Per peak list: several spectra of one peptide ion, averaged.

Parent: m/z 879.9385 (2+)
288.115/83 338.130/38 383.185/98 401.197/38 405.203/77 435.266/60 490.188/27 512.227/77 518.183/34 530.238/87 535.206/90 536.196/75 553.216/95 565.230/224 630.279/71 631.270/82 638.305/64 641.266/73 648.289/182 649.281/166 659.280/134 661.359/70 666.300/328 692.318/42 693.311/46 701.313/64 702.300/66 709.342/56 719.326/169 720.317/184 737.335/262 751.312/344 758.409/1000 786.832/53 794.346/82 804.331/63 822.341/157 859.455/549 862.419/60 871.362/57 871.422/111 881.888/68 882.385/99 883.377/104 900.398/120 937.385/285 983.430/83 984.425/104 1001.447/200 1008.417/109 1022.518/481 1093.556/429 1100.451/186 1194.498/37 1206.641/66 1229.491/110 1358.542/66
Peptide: SYSTNLAYTPPEFLR (prob. 0.99)
Mods: none; Bond coverage: 8 of 14; Residues whose order the peaks leave open: S1-S3, T4-N5, P11-E12, F13-R15
What each peak is:
435.266: y3 +FLR
661.359: y5 +PE
758.409: y6 +P
859.455: y7 +T
1022.518: y8 +Y
1093.556: y9 +A
1206.641: y10 +L
338.130: b3 +SYS
553.216: b5 +TN
666.300: b6 +L
737.335: b7 +A
900.398: b8 +Y
1001.447: b9 +T
535.206: b5-H2O
536.196: b5-NH3
648.289: b6-H2O
649.281: b6-NH3
719.326: b7-H2O
720.317: b7-NH3
882.385: b8-H2O
883.377: b8-NH3
983.430: b9-H2O
984.425: b9-NH3
638.305: a6
709.342: a7
871.422: p-NH3 2+

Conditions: Derived from Zea mays. Ion dissociation was performed by CID.